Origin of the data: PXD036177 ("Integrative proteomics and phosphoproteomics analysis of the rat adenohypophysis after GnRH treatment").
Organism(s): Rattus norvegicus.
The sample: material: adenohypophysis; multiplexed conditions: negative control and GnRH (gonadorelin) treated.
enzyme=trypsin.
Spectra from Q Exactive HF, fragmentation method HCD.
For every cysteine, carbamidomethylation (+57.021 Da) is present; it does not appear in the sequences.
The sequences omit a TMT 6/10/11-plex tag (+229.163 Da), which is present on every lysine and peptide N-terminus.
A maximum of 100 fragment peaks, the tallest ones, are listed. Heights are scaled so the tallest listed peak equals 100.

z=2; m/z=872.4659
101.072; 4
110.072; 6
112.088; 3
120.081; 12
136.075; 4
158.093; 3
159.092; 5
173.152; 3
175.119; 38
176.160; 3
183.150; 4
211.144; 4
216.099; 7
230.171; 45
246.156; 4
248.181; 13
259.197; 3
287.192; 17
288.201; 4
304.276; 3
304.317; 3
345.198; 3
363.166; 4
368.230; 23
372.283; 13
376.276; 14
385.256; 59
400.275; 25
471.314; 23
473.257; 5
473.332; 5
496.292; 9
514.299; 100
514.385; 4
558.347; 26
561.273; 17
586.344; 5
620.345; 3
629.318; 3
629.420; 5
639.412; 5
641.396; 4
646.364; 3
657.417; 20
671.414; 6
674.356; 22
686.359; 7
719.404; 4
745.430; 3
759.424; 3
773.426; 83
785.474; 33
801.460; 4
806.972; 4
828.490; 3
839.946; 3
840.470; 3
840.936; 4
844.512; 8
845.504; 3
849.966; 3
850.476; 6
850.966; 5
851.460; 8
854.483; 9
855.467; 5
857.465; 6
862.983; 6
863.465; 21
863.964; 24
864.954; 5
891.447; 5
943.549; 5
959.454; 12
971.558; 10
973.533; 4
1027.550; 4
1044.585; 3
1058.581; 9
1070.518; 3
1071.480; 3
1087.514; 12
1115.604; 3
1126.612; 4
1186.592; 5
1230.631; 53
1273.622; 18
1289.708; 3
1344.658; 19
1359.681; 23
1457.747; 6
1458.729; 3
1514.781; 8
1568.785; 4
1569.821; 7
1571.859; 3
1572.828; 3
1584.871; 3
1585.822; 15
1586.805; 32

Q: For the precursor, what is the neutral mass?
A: Taking the proton mass 1.00728 off the m/z and then multiplying by 2 gives 1742.917 Da.

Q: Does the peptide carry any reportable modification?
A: No modifications to list.

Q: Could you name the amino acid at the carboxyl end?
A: That is arginine (R).

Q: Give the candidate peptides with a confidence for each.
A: {"GLASVQWSGDEPLR": 0.99}

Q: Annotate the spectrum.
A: [(175.119, "y1"), (288.201, "y2"), (385.256, "y3"), (514.299, "y4"), (629.318, "y5"), (686.359, "y6"), (959.454, "y8"), (1087.514, "y9"), (1186.592, "y10"), (1273.622, "y11"), (1344.658, "y12"), (1457.747, "y13"), (287.192, "b1"), (400.275, "b2"), (471.314, "b3"), (558.347, "b4"), (657.417, "b5"), (785.474, "b6"), (971.558, "b7"), (1058.581, "b8"), (1115.604, "b9"), (1230.631, "b10"), (1359.681, "b11"), (1569.821, "b13"), (158.093, "y1-NH3"), (368.230, "y3-NH3"), (496.292, "y4-H2O"), (639.412, "b5-H2O"), (259.197, "a1"), (372.283, "a2"), (629.420, "a5"), (863.465, "p-H2O 2+"), (863.964, "p-NH3 2+"), (183.150, "int(PL-CO)"), (211.144, "int(PL)"), (101.072, "immonium Q"), (112.088, "immonium R-NH3"), (159.092, "immonium W"), (230.171, "intact tag")]